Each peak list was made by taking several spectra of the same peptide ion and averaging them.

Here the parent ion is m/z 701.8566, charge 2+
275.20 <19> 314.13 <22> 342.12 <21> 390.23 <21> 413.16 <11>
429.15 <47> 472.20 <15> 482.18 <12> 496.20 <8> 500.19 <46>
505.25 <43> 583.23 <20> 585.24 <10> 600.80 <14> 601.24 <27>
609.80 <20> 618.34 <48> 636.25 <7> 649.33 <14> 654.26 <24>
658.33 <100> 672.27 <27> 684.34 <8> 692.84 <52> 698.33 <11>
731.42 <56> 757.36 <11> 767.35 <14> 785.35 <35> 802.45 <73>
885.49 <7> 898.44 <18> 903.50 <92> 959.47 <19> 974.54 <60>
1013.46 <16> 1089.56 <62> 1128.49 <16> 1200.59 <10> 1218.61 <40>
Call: SPEDATALIDDKK [0.99]
PTMs: none; Calculated mass: 1401.6987 Da; Intensity explained: 95%; Backbone bonds with an ion: 11 of 12; Species: Zea mays; Order not fixed by the main ion series: none
Interpreted peaks:
ion	m/z
y12^2+	658.33
y8	903.50
y7	802.45
y10	1089.56
y9	974.54
y6	731.42
precursor-H2O^2+	692.84
y5	618.34
b4	429.15
b5	500.19
y4	505.25
y11	1218.61
b8	785.35
b7	672.27
b6	601.24
b7-H2O	654.26
b3	314.13
y3	390.23
internal-PED	342.12
y11^2+	609.80
b6-H2O	583.23
y2	275.20
b9	898.44
b10	1013.46
b11	1128.49
a5	472.20
y11-H2O^2+	600.80
y12-H2O^2+	649.33
b8-H2O	767.35
b5-H2O	482.18
internal-PEDA	413.16
a8	757.36
y11-H2O	1200.59
internal-PEDATA	585.24
y8-H2O	885.49

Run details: The analysed material came from Zea mays. Frag. method: CID.